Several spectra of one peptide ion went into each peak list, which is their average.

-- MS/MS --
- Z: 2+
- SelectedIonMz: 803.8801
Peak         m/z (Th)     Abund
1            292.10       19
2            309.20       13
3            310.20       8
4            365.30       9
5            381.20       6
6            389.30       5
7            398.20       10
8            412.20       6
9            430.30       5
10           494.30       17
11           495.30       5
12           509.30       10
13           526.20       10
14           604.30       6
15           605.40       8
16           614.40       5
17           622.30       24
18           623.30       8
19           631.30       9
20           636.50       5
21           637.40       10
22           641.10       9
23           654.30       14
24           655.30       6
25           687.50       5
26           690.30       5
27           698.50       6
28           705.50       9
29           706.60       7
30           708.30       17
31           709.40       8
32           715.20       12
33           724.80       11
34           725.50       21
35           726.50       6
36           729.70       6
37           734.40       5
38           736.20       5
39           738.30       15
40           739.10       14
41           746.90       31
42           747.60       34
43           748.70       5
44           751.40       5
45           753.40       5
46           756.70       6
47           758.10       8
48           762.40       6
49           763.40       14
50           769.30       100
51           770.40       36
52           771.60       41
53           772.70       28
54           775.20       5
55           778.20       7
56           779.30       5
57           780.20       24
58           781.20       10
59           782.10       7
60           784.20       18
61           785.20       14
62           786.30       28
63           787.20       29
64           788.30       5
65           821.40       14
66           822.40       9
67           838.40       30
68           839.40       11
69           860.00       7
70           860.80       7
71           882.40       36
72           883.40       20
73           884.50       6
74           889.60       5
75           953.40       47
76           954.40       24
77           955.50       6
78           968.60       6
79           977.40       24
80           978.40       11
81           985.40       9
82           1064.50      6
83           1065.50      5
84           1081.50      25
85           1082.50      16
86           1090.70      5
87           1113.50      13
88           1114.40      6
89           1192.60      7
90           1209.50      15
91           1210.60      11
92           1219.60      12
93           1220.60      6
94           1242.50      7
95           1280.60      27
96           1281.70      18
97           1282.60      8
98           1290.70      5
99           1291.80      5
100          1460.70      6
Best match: NPDAQQAIFQEM[+15.9949]AK
Confidence in the match: 0.99
PTMs: oxidation on M12
Elemental formula: C68H107N19O24S
Calculated mass: 1605.7457 Da
Matched intensity: 53%
Organism: Escherichia coli
Interpreted peaks:
y6 769.30
y8 953.40
y7 882.40
y6 13C 770.40
y13^2 746.90
b8 838.40
y11 1280.60
y9 1081.50
y5 622.30
y8 13C 954.40
y7 13C 883.40
y11 13C 1281.70
y4 494.30
b7-17 708.30
y9 13C 1082.50
y10 1209.50
b6 654.30
b8-17 821.40
b10 1113.50
b8 13C 839.40
y10 13C 1210.60
b5-17 509.30
b5 526.20
b4 398.20
b8-17 13C 822.40
b9 985.40
y3 365.30
y5 13C 623.30
y10^2 605.40
b7-17 13C 709.40
y10-17 1192.60
b11 1242.50
b13 1460.70
y5-18 604.30
b4-17 381.20
b6 13C 655.30
y9-17 1064.50
b10 13C 1114.40
y12^2 698.50
y4 13C 495.30
y6-18 751.40
y9-17 13C 1065.50

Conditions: The sample material stems from Escherichia coli. Fragmentation by CID. Fragment tolerance: 0.5 m/z.